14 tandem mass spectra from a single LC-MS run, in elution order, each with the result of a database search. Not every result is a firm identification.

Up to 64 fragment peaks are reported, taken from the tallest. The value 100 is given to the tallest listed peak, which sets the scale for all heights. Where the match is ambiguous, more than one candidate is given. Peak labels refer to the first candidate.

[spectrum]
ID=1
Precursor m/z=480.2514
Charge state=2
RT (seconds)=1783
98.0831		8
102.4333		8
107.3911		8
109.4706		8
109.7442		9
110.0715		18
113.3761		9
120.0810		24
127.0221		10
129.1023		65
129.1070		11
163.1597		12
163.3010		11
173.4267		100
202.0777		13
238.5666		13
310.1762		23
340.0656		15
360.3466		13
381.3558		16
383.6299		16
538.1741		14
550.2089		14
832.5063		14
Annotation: none
Candidate peptides: unassigned

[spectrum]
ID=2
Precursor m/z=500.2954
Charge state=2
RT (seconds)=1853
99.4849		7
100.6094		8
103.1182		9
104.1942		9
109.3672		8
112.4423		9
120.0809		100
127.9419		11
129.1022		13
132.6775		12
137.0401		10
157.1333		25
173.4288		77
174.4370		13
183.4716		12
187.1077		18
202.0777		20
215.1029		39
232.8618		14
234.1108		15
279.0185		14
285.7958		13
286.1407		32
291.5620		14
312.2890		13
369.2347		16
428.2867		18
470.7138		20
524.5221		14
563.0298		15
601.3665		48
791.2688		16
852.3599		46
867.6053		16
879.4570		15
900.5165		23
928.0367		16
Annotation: y6+ at 601.3665, b2+ at 215.1029, b3+ at 286.1407, y9+ at 900.5165, a2+ at 187.1077, y1-H2O+ at 129.1022
Candidate peptides: {"VDAIAIQAAK": "moderate"}

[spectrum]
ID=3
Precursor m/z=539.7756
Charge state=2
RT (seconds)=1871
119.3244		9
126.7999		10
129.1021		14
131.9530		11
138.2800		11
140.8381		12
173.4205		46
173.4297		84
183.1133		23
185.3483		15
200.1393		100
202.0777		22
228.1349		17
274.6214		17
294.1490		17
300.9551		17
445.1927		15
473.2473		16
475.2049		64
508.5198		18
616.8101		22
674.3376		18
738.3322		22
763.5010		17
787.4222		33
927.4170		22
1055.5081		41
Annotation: none
Candidate peptides: not identified

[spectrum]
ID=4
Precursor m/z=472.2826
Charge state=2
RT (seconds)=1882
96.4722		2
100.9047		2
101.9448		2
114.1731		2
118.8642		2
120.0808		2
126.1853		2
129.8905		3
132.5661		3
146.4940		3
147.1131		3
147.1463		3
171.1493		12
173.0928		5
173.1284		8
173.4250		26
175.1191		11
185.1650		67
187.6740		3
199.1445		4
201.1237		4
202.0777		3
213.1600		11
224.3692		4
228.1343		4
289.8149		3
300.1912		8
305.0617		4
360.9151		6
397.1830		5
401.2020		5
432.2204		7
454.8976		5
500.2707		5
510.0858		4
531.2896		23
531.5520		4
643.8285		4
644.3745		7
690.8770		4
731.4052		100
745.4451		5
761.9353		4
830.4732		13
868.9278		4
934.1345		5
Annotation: y6+ at 731.4052, a2+ at 185.1650, y4+ at 531.2896, y7+ at 830.4732, b2+ at 213.1600, y1+ at 175.1191, b3+ at 300.1912, internal SL-CO at 173.1284, y5+ at 644.3745, y3+ at 432.2204, internal VQ at 228.1343, internal SL at 201.1237
Candidate peptides: {"LVSLVQER": "high"}
Modifications: none
Elemental formula: C41H74N12O13
Calculated mass: 942.5498 Da
Matched intensity: 64%
Bond coverage: 6 of 7
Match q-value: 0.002
Protein: Myosin heavy chain, fast skeletal muscle-like (LOC106569817, A0ABM3CV36)
Location: 879-886
Protein's organism: Salmo salar

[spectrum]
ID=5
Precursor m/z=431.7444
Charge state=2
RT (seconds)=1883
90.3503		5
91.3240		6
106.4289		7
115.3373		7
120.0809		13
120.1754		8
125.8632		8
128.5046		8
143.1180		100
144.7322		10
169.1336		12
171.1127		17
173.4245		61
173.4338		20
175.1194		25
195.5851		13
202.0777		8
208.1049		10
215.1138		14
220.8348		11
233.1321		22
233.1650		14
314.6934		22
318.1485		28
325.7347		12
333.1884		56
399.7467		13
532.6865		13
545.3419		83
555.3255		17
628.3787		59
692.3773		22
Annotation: a2+ at 143.1180, y5+ at 545.3419, y6-CH4SO+ at 628.3787, y3+ at 333.1884, b3+ at 318.1485, y1+ at 175.1194, y6+ at 692.3773, b2+ at 171.1127, y2-NH3+ at 215.1138, precursor-CH4SO++ at 399.7467
Candidate peptides: {"GLM(ox)LVTGR": "low"}

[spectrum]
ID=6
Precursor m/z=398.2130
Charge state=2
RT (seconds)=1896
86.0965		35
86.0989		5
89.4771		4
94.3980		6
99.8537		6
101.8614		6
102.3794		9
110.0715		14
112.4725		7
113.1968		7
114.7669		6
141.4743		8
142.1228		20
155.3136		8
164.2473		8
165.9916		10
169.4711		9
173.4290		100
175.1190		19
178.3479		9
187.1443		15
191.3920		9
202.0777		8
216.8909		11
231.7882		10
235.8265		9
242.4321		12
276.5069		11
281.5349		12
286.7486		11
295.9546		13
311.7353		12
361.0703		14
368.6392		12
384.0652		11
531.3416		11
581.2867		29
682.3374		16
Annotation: none
Candidate peptides: unidentified

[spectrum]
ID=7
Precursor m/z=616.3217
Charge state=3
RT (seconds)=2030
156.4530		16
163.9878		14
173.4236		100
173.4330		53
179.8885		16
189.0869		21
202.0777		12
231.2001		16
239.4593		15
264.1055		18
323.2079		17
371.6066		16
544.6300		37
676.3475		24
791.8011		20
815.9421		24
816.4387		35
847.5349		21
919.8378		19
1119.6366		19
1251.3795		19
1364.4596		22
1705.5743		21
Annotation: none
Candidate peptides: no peptide assigned

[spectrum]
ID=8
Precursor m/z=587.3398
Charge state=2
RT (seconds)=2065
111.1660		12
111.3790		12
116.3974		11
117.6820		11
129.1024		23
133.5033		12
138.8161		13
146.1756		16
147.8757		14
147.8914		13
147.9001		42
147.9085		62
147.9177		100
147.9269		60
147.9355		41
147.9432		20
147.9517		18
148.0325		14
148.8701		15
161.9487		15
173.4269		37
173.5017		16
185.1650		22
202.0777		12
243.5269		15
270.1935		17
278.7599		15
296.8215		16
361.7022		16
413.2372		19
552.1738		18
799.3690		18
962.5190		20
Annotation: none
Candidate peptides: unassigned

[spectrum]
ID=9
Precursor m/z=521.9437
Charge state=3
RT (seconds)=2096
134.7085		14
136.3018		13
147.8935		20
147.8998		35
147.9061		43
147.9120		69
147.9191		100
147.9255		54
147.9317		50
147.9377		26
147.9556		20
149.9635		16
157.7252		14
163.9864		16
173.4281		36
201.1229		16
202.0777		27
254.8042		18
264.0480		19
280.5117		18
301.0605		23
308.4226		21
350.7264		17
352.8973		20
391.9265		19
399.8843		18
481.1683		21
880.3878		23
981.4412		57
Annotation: none
Candidate peptides: unidentified

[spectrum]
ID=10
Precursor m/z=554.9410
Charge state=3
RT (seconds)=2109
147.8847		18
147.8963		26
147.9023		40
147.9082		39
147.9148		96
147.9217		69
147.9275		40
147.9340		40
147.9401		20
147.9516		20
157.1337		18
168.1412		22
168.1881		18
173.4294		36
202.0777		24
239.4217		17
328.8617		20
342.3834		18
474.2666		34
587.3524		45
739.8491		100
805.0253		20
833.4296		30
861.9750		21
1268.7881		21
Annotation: none
Candidate peptides: none found

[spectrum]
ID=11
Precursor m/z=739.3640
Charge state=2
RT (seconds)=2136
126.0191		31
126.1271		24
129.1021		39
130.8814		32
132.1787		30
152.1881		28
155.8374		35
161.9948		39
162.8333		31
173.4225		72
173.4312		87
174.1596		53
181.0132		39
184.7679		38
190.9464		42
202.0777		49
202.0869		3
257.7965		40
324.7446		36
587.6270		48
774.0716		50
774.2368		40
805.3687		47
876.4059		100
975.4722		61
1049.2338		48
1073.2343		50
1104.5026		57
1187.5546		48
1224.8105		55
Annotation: y8+ at 876.4059, y9+ at 975.4722, y10+ at 1104.5026, y11-CH4SO+ at 1187.5546, y7+ at 805.3687
Candidate peptides: {"IIM(ox)EVASDLEDAR": "high"}
Modifications: oxidation on M3
Elemental formula: C61H104N16O24S
Calculated mass: 1476.7130 Da
Matched intensity: 23%
Bond coverage: 4 of 12
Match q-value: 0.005
Protein: AMP deaminase (ampd1, B5DFU7)
Location: 400-412
Protein's organism: Salmo salar

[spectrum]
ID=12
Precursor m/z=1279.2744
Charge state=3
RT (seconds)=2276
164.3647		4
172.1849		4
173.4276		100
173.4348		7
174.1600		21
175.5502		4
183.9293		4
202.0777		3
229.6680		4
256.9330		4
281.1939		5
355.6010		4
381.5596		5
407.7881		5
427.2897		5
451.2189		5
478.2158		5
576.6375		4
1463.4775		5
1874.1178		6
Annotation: none
Candidate peptides: unknown

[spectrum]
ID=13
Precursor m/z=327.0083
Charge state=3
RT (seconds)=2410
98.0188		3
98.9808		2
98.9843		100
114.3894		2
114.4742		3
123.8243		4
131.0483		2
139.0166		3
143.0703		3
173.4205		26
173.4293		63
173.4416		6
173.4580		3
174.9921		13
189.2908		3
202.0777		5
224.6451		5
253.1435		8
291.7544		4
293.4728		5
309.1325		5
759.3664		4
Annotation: none
Candidate peptides: none found

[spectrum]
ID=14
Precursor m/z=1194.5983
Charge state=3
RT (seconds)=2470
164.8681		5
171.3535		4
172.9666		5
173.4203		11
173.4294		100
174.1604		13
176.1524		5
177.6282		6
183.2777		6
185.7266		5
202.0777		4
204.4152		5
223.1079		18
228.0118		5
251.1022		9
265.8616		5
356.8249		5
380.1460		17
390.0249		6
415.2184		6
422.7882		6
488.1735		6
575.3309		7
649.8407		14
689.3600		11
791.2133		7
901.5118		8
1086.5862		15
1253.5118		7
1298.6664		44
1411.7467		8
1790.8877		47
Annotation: none
Candidate peptides: unknown

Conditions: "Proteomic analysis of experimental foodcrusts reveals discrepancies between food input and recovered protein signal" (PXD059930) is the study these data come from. Foodcrust extracted in 6 M GuHCl, reduced/alkylated (TCEP/CAA), SP3 bead clean-up, trypsin digestion, C18 ZipTip desalting; nanoLC C18 on Orbitrap Fusion, positive mode DDA top12, HCD. Peptides were generated by digestion with trypsin. Mass spectrometer: Orbitrap Fusion. Fragmentation method: HCD.